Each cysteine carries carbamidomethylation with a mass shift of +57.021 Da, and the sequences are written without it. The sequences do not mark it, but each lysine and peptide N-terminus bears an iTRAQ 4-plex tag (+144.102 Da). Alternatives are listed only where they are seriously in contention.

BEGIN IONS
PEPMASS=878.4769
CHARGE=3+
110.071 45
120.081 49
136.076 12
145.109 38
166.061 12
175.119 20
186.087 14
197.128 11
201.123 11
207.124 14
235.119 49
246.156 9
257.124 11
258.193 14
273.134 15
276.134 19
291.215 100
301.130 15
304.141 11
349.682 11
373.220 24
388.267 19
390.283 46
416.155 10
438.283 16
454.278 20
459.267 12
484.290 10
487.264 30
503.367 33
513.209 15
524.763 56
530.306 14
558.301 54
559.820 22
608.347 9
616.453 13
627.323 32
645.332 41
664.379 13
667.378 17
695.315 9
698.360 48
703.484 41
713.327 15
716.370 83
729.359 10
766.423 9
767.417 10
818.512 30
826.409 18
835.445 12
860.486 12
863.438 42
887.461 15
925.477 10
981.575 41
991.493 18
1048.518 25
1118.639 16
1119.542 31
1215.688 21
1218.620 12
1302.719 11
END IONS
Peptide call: LDNASAFQGAVISPHYDSLLVK [99%]
Mods: only the fixed ones
Chemical formula: C114[13C]6H189N29[15N]2O35
Calculated mass: 2632.4104 Da
Error: -0.6 ppm
Explained intensity: 77%
Cleavages seen: 20 of 21
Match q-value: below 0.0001
Observed mass: 2632.409 Da
Stretches of unproven order: A10-V11
Ions assigned: 110.07 immonium H | 120.08 immonium F | 136.08 immonium Y | 145.11 cleaved tag | 186.09 NA internal | 201.12 IS internal | 207.12 PH-CO internal | 235.12 PH internal | 257.12 QGA internal | 258.19 b1 | 273.13 HY-CO internal | 276.13 FQ internal | 291.22 y1 | 301.13 HY internal | 373.22 b2 | 390.28 y2 | 416.16 HYD internal | 459.27 a3 | 487.26 b3 | 503.37 y3 | 513.21 PHYD internal | 530.31 a4 | 558.30 b4 | 559.82 y8^2 | 608.35 y9^2 | 616.45 y4 | 627.32 b5-H2O | 645.33 b5 | 698.36 b6-H2O | 703.48 y5 | 713.33 PHYDSL internal | 716.37 b6 | 818.51 y6 | 835.45 a7 | 863.44 b7 | 981.58 y7 | 991.49 b8 | 1048.52 b9 | 1118.64 y8 | 1215.69 y9 | 1218.62 b11 | 1302.72 y10

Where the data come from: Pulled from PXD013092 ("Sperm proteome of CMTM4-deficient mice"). The origin of the sample is Mus musculus. Digestion: trypsin. Mass spectrometer used: Q Exactive.